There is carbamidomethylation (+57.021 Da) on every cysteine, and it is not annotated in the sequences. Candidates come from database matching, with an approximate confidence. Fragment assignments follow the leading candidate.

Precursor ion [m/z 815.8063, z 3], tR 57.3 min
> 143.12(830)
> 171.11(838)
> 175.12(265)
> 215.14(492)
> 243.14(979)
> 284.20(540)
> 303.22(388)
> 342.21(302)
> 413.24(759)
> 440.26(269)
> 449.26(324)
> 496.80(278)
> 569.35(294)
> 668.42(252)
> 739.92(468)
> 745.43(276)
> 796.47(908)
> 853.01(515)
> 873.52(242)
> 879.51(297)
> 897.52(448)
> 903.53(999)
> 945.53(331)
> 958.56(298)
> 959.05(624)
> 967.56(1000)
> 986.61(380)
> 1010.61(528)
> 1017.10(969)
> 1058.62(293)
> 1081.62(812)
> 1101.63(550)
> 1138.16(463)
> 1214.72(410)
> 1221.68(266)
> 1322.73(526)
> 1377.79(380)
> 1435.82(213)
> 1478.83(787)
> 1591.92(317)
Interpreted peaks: y1 +R at 175.12; y2 +K at 303.22; y6 at 745.43; y7 +K at 873.52; y8 +L at 986.61; y9 +D at 1101.63; y10 +I at 1214.72; y11 +Y at 1377.79; y12 +T at 1478.83; y12(2+) at 739.92; y13 +I at 1591.92; y13(2+) at 796.47; y14(2+) +L at 853.01; y15(2+) +T at 903.53; y16(2+) +Q at 967.56; y17(2+) +V at 1017.10; y18(2+) +E at 1081.62; y19(2+) +I at 1138.16; b2 +AV at 171.11; b3 +I at 284.20; b4 +E at 413.24; y16-H2O(2+) at 958.56; y16-NH3(2+) at 959.05; a2 at 143.12; int. TL at 215.14; int. IE at 243.14; int. VIE at 342.21
Putative peptide: AVIEVQTLITYIDLKEALEKR
P(correct): 99%
Close rivals: none
Calculated mass: 2444.3890 Da; Precursor error: +3.3 ppm; Share of listed intensity explained: 79%; Backbone bonds with an ion: 16 of 20; Protein: BAG family molecular chaperone regulator 5 (BAG5, Q9UL15); Residues: 335-355; Taxon: Homo sapiens; Neutral mass: 2444.397 Da

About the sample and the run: The specimen is from Homo sapiens. Enzymatic digestion was performed using trypsin. The fragments were produced by HCD.